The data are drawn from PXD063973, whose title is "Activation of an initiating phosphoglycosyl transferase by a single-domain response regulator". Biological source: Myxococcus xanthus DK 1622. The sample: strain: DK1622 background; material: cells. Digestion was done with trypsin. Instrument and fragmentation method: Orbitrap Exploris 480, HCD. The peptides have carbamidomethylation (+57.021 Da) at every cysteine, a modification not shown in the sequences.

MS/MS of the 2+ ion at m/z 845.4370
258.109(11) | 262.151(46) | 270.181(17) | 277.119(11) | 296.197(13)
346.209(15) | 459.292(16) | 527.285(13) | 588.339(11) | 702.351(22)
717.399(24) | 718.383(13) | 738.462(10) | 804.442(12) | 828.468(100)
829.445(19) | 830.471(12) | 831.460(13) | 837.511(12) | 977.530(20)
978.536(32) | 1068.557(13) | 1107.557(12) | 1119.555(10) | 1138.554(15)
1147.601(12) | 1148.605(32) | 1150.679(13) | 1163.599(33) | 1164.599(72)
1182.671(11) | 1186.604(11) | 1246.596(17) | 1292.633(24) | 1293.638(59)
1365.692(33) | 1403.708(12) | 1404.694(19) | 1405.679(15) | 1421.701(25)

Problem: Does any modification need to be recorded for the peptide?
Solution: The answer is no.

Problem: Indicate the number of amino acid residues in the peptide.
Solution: Peptide length = 15 residues.

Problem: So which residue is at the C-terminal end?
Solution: Lysine (K).

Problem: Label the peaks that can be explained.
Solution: 346.209 y3; 459.292 y4; 588.339 y5; 830.471 y7; 977.530 y8; 1163.599 y10; 1292.633 y11; 270.181 b3; 527.285 b5; 702.351 y12-NH3 2+

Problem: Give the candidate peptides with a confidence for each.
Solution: GVIQEGEFLEELAQK - near certain, 99%

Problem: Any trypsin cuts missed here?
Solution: None.

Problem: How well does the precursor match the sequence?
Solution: m/z (calc) = 845.4383; error = -1.6 ppm.

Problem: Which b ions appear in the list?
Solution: b3 and b5.

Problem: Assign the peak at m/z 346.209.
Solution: That peak, m/z 346.209, is y3: the last 3 residues (AQK), charge 1+.